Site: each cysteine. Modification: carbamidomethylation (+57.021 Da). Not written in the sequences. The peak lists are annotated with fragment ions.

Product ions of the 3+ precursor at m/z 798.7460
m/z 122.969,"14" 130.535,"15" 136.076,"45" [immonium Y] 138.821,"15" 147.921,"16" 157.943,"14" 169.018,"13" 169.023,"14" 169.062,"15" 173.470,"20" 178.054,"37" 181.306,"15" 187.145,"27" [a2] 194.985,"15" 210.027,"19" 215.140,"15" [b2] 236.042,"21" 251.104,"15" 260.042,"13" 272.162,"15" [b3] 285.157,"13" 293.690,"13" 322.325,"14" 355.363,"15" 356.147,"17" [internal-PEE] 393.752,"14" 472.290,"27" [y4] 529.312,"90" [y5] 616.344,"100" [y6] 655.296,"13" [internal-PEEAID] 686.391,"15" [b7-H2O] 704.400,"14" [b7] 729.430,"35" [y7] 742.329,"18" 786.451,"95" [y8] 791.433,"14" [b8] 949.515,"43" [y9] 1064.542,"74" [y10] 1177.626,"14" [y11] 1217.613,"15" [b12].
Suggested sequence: TIGVGYISPEEAIDYGLSGPSLR (confidence 0.99)
Modified residues: none
Error: +2.0 ppm
Matched intensity: 65%
Protein: NADH-quinone oxidoreductase subunit D (nuoD, Q1PWG8)
Position in protein: 205-227
Observed mass: 2393.216 Da
Residues the ladder does not order: T1-I2, V4-I7, P9-A12, P20-R23

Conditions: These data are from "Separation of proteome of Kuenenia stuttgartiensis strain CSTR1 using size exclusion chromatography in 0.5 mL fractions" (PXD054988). The sample originates from Candidatus Kuenenia stuttgartensis. Conditions of this sample: run type: fraction series; strain: CSTR1; material: cell extract; extract: size exclusion fraction F4 (0.5 mL); fraction: F4. Enzyme: trypsin. Fragmentation by HCD; spectra measured on Orbitrap Fusion.